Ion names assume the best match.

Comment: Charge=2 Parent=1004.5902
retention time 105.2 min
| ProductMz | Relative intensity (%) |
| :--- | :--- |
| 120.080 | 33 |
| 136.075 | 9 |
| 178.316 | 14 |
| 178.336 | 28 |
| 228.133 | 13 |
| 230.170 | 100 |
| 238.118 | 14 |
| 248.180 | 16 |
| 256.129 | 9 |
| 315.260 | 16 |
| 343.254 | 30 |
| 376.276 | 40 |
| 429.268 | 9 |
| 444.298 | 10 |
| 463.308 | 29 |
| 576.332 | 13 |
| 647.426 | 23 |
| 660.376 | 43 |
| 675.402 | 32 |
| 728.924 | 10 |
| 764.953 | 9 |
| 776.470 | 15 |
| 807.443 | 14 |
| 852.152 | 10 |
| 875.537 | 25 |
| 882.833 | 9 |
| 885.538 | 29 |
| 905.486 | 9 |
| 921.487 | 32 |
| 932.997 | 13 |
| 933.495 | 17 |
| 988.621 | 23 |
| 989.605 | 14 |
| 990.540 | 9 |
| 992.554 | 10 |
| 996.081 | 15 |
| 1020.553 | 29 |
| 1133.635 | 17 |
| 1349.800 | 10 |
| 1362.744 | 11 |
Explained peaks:
Imm-F	120.080
cleaved tag	230.170
a1	315.260
b1	343.254
y1	376.276
b2	444.298
y2	463.308
y4	647.426
b4	660.376
y5	776.470
b5	807.443
y6	875.537
b6	921.487
y7	988.621
a7	992.554
precursor-NH3(2+)	996.081
b7	1020.553
b8	1133.635
Top candidate: (tmt)-LTTDFNVIVEALSK(tmt)
Confidence in the match: 99%
Mods: a TMT 6/10/11-plex tag on the N-terminus and a TMT 6/10/11-plex tag on K14
Chemical formula: C86[13C]8H156N18[15N]2O27
Explained intensity: 62%
Bonds covered: 11 of 13
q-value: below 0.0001
Taxon: Homo sapiens
Measured neutral mass: 2007.166 Da
Order not fixed by the main ion series: T3-D4, A11-L12

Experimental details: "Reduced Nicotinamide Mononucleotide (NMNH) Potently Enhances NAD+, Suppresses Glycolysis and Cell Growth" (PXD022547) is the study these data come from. Sample organism: Homo sapiens. Sample conditions: material: cultured cells. Protease: trypsin. Instrument and fragmentation method: Orbitrap Fusion Lumos, HCD.